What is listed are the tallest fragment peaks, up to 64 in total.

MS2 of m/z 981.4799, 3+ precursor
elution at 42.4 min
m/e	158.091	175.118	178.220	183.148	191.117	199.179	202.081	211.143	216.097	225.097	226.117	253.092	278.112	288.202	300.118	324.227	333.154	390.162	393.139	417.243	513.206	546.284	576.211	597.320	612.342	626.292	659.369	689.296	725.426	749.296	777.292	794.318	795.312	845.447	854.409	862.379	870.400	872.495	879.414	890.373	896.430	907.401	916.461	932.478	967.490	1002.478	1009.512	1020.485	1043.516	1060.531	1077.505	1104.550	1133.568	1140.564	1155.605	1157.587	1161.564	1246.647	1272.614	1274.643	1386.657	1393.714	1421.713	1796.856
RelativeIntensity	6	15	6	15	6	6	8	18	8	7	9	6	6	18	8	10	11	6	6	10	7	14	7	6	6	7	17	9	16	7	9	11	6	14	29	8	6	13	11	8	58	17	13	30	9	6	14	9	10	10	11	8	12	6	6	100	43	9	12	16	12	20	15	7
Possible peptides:
#1 VRELNIFC[Carbamidomethyl]EIFPYN[Deamidated]HIPSDLSSYK (prob. 85%)
Elemental formula: C135H200N32O40S
Mass error: -4.8 ppm
Bond coverage: 10 of 23
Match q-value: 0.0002
From protein: GMP synthase [glutamine-hydrolyzing] (guaA, A5FHB4)
Position in protein: 22-45
Species: Flavobacterium johnsoniae
Residues whose order the peaks leave open: V1-N5, C8-E9, P12-N14, P17-D19, L20-K24
Peak labels:
- y5, 597.32
- y8, 896.43
- y9, 1009.51
- b5, 612.34
- b6, 725.43
- b7, 872.50
- b9, 1161.56
- b10, 1274.64
- b11, 1421.71
- b14, 1796.86
- a9, 1133.57
- a10, 1246.65
- a11, 1393.71
- int PSD, 300.12
- int PYN[Deamidated]H, 513.21
- int PYN[Deamidated]HI, 626.29

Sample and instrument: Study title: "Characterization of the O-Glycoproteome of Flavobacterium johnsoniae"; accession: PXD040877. Derived from Flavobacterium johnsoniae UW101. Experimental condition: strain: UW101; material: soluble fraction; extract: SDS-PAGE gel bands, trypsin digest. Protein cleavage by trypsin. The mass spectrometer was Orbitrap Fusion Lumos.